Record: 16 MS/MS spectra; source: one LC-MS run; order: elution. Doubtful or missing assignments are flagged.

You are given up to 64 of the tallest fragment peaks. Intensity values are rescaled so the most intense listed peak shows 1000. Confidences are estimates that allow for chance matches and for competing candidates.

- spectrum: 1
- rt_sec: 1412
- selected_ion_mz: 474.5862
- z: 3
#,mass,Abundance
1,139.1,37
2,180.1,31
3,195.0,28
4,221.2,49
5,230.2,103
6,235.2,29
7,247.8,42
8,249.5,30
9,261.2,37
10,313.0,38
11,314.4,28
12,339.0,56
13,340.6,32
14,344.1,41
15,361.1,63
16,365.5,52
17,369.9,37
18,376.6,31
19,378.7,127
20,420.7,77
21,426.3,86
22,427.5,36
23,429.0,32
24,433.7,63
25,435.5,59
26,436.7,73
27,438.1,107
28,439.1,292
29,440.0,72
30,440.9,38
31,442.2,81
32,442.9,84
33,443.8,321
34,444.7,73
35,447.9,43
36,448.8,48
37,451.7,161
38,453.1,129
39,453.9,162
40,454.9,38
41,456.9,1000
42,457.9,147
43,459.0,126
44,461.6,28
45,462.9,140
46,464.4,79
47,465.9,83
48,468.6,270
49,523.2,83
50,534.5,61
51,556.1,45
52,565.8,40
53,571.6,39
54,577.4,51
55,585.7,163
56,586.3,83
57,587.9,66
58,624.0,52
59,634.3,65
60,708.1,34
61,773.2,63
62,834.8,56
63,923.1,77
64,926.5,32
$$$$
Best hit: no peptide assigned

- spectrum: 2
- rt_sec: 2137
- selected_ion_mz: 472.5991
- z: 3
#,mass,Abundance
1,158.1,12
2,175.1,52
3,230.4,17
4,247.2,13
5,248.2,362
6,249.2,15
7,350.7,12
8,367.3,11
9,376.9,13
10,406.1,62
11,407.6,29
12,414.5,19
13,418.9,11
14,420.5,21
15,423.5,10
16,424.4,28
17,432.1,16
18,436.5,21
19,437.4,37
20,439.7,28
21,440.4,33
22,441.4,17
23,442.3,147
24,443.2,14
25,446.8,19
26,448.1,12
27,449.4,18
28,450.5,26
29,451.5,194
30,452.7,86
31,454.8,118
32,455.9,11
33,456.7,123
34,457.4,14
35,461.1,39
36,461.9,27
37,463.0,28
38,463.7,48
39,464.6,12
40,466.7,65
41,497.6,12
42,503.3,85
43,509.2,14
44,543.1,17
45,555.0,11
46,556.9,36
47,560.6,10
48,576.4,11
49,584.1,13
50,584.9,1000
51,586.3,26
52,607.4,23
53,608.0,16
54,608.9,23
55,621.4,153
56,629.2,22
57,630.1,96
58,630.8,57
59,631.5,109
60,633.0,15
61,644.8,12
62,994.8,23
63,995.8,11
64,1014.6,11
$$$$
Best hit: unassigned

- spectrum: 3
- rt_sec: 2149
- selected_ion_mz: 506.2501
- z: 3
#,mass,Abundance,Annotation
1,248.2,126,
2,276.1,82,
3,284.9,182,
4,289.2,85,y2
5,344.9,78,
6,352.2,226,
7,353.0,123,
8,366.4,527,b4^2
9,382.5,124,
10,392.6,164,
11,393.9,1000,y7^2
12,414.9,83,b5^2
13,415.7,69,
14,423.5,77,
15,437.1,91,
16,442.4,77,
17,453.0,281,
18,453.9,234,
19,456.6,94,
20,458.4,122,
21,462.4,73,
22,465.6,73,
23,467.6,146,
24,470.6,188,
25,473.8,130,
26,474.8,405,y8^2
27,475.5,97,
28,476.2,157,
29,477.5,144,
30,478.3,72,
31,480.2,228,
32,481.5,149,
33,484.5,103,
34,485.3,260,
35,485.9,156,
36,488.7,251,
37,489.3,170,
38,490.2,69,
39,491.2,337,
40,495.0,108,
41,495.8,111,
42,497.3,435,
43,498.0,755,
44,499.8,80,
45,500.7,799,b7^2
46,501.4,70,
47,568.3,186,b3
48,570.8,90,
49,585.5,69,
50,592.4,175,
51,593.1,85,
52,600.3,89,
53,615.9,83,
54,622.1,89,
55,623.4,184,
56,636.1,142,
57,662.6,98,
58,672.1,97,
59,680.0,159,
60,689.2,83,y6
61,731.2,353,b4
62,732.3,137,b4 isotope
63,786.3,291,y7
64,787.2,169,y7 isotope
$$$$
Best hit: [+229.1629]-HSNYPGDVENR, possible

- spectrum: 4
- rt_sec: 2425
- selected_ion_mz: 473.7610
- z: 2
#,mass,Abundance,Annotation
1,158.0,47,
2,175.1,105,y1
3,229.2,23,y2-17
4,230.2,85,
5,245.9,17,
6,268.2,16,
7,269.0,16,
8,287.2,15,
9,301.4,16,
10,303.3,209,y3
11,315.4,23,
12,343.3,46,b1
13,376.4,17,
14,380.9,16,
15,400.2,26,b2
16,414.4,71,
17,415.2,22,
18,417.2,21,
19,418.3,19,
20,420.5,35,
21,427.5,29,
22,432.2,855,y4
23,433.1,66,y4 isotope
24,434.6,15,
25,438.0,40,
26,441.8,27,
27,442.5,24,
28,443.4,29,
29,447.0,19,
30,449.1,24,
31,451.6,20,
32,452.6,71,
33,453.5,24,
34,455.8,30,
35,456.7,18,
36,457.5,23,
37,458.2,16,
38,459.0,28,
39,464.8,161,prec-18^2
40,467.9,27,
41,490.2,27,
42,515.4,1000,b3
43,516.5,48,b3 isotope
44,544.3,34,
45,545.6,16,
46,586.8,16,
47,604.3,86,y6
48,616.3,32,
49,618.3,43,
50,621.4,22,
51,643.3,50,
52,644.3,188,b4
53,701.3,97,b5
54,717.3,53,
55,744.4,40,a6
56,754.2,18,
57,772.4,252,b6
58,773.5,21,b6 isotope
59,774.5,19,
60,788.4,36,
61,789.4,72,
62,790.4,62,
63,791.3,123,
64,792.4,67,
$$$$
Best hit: [+229.1629]-IGDEGAR, probable
Precursor error: -0.8 ppm

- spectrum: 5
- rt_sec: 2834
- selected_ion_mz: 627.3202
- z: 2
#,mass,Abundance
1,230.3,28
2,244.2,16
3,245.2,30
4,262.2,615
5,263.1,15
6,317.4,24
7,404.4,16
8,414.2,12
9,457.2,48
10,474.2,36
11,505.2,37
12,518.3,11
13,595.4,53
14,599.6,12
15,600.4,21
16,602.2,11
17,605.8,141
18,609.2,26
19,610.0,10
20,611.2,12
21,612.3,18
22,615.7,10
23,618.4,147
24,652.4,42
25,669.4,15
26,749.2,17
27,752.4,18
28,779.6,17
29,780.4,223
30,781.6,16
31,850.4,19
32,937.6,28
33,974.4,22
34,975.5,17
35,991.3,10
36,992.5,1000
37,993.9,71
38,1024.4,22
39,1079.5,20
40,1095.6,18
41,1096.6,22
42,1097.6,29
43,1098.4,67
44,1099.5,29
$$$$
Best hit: no confident match

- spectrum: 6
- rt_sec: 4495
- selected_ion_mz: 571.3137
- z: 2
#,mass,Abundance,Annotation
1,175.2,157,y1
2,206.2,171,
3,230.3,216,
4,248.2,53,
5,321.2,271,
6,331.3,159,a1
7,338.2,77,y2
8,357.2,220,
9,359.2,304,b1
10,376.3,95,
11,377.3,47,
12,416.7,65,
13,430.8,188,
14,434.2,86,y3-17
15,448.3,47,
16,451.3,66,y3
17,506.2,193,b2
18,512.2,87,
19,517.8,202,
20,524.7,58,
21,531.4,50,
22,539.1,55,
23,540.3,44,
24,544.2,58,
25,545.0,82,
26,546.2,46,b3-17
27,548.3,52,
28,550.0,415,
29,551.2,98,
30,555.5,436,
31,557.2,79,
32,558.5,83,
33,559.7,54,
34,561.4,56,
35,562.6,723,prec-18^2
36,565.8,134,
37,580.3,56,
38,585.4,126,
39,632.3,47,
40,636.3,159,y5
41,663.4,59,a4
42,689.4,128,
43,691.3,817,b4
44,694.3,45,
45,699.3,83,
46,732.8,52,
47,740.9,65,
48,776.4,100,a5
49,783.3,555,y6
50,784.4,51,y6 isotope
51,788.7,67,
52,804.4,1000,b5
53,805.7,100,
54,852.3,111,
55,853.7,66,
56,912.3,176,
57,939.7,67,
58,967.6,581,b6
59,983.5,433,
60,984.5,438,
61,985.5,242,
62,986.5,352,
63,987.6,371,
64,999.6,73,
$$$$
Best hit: [+229.1629]-EFGQIYR, likely

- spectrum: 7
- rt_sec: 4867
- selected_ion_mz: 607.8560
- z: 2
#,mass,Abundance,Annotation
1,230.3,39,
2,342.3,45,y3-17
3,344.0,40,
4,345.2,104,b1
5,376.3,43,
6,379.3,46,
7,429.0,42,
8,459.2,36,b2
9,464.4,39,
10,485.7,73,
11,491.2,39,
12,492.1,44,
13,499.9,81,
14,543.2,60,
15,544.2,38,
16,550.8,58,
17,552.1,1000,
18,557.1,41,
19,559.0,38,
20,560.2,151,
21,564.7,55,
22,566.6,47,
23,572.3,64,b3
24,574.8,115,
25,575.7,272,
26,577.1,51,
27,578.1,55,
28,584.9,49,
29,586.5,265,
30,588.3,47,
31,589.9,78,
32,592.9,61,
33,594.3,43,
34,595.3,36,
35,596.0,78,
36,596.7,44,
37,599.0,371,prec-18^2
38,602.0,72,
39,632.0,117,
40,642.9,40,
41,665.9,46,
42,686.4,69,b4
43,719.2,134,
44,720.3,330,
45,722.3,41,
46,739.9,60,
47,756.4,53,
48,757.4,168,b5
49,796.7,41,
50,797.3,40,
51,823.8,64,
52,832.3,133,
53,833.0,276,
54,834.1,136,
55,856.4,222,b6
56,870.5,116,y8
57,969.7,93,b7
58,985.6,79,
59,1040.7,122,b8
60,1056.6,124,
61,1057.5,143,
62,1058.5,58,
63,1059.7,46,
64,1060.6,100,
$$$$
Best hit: [+229.1629]-DNLNAVLAR, confident
Precursor error: -0.6 ppm

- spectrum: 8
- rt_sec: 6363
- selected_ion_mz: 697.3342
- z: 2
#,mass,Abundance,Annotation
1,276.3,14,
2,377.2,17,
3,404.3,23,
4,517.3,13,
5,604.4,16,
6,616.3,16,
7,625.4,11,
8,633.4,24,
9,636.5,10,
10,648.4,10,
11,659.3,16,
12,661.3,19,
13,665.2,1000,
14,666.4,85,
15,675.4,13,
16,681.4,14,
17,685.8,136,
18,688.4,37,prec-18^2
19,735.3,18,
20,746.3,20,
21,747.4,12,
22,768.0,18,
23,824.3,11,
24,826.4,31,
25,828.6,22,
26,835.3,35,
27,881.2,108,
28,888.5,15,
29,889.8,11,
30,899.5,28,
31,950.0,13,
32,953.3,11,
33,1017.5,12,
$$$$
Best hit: [+229.1629]-FFGFC[+57.0215]PSM[+15.9949]R, possible

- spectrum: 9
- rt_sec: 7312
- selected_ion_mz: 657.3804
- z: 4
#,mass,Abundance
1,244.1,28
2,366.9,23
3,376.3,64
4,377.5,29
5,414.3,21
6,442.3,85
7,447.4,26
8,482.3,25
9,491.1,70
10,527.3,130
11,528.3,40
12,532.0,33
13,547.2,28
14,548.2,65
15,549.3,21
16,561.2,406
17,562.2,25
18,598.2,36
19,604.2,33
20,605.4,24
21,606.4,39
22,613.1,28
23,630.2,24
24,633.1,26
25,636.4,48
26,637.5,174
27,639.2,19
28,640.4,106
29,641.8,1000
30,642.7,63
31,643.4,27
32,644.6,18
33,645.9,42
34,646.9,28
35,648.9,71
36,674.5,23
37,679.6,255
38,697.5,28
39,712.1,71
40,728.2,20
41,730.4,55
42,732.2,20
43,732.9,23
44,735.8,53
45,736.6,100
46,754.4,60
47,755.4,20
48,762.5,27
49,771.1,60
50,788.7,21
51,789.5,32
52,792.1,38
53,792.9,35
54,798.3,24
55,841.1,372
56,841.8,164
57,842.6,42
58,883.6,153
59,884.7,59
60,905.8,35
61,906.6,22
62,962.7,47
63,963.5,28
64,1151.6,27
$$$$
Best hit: no reliable match

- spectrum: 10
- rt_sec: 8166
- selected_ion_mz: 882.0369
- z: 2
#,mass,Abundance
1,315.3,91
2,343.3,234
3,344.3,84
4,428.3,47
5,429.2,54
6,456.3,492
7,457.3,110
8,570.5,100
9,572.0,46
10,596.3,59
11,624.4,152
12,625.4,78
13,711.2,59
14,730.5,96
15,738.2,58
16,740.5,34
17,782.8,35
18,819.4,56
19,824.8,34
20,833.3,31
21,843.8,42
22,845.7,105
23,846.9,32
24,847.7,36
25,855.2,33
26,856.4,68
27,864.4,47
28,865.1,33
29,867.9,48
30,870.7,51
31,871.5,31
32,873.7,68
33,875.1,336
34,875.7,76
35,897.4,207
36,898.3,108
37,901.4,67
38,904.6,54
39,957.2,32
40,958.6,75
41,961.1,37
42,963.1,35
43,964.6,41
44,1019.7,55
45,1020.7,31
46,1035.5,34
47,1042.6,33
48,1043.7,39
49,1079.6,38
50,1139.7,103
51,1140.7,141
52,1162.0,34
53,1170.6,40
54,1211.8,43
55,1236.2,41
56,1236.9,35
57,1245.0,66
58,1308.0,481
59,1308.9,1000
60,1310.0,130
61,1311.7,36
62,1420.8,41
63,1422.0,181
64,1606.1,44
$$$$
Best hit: no peptide assigned

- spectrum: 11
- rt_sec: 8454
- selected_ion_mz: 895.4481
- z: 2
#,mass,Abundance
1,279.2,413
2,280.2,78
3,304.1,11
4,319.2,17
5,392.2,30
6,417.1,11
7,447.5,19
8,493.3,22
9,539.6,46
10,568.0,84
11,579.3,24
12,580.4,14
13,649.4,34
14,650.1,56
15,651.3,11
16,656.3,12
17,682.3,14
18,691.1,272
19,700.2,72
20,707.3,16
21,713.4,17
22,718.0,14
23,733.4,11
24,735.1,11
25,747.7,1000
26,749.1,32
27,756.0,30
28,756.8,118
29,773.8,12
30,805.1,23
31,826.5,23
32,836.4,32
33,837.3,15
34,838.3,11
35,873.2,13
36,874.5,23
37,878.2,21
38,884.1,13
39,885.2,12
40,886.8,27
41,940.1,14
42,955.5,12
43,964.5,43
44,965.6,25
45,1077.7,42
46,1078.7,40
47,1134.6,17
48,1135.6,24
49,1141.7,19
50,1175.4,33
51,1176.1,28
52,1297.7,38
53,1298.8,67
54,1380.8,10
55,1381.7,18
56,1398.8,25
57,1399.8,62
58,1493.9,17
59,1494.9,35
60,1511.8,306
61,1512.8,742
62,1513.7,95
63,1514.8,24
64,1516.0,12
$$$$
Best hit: not identified

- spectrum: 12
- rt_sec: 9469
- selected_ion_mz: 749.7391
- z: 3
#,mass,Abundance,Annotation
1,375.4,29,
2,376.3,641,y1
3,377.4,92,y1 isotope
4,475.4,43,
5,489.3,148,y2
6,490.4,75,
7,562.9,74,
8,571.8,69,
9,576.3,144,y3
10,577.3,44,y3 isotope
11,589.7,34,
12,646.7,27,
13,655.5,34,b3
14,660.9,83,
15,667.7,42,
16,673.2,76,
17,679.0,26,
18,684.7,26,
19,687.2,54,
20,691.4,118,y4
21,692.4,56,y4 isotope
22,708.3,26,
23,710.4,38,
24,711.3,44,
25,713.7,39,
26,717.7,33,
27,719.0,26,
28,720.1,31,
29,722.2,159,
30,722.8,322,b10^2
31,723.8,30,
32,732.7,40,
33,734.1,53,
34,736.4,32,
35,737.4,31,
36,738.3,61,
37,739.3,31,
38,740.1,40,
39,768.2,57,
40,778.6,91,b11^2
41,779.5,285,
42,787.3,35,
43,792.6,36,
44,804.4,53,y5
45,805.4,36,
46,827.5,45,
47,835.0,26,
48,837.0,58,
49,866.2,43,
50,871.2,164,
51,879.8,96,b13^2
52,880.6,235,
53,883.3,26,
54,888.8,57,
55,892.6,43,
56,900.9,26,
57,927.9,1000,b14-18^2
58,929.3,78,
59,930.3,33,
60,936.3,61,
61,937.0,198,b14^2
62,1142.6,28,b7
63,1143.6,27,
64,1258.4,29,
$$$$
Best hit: [+229.1629]-VYYLC[+57.0215]TLDDALDSIK[+229.1629], confident
Precursor error: +2.0 ppm

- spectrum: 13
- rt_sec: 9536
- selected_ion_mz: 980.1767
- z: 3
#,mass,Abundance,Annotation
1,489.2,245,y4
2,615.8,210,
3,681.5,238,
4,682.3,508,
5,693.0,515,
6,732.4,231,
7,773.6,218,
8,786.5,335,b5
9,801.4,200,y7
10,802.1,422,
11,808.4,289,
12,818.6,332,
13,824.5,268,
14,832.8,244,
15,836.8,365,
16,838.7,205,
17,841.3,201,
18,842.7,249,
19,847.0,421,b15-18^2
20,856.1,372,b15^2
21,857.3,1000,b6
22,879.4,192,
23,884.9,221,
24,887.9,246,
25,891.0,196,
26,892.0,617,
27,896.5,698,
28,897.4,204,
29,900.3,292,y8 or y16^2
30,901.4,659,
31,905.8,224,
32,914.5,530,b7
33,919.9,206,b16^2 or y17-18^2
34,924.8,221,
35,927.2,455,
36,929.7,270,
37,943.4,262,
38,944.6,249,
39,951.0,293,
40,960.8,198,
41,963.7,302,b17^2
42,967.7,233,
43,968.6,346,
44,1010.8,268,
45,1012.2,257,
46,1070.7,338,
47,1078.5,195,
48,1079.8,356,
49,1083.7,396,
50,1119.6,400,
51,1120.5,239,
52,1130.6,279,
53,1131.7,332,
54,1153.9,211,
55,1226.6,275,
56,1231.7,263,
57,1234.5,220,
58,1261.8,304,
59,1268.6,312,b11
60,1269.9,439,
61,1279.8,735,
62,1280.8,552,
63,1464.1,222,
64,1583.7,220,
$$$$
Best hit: [+229.1629]-SELQVAGPAGEPMDVQSLVAQLENAR, probable
Precursor error: +0.5 ppm

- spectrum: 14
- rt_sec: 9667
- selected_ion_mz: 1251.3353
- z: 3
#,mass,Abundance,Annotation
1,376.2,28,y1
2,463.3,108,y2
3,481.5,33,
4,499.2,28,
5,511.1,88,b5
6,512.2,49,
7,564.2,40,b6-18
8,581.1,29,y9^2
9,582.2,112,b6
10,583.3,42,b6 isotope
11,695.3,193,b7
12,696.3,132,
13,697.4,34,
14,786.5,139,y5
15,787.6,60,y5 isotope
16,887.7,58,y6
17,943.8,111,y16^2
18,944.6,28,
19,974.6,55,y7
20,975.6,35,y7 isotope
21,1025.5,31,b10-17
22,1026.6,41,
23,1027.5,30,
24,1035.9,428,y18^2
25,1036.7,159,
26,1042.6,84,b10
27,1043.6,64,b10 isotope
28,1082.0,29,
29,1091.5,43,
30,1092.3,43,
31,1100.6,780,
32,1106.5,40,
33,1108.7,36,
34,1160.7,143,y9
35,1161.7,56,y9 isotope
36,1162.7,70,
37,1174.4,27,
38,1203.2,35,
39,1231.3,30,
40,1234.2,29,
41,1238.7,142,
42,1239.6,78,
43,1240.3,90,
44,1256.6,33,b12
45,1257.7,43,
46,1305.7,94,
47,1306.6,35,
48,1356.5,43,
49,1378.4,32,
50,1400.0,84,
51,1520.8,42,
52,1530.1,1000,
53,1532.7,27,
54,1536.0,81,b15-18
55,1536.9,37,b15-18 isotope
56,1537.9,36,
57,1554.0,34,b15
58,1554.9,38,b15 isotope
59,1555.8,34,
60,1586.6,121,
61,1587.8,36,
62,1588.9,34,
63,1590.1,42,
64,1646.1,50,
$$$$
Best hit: [+42.0106]-ATPQAALPYSTIPTVEPSPSINQSVGESTPLISK[+229.1629], probable
Precursor error: +1.9 ppm

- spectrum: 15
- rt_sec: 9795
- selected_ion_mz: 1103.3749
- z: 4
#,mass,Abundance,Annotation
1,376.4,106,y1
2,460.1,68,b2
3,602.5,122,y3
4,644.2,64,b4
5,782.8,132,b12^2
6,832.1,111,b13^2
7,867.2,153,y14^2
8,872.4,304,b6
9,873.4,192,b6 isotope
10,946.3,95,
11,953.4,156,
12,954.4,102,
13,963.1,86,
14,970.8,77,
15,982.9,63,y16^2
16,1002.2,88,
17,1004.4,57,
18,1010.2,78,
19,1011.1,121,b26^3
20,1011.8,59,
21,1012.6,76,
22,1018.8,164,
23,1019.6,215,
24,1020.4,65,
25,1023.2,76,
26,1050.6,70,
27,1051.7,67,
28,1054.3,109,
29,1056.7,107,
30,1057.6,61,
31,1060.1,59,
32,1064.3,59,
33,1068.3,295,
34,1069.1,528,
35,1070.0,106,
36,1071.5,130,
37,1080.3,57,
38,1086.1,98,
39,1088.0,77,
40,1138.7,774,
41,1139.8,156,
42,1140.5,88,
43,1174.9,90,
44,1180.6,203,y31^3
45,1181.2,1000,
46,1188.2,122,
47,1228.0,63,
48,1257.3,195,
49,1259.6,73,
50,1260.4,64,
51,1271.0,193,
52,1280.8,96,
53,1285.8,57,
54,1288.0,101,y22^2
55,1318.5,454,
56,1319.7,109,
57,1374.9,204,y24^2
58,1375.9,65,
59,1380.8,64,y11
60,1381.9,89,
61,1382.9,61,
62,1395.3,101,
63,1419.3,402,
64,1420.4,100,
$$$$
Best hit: [+229.1629]-DDLAVEPPRDLLVSSSLVPTLC[+57.0215]APVRPPAVGLEDLLK[+229.1629], probable
Precursor error: +1.3 ppm

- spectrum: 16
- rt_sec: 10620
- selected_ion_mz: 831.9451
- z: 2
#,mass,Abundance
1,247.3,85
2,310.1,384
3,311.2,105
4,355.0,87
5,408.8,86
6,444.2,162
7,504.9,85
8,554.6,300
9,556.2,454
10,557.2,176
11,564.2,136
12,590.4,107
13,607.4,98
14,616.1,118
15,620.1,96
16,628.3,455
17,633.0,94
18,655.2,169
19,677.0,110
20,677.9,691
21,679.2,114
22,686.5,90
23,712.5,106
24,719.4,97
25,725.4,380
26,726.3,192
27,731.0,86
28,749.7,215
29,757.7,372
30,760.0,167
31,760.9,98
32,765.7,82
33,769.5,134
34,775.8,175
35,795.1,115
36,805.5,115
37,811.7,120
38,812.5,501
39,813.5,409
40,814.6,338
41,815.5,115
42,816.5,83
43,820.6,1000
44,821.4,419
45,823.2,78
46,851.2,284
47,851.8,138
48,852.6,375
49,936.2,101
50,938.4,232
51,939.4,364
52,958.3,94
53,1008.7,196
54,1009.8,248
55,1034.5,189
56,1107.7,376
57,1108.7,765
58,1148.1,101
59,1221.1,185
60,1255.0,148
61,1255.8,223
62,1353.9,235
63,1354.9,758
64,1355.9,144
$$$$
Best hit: no confident match

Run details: Sample origin: Paratrimastix pyriformis. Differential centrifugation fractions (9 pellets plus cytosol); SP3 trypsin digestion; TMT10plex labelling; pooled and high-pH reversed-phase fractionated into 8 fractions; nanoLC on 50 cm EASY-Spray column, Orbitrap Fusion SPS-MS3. Enzyme: trypsin. Mass spectrometer Orbitrap Fusion, fragmentation CID. Low-resolution MS/MS; allow 0.5 m/z on fragment masses.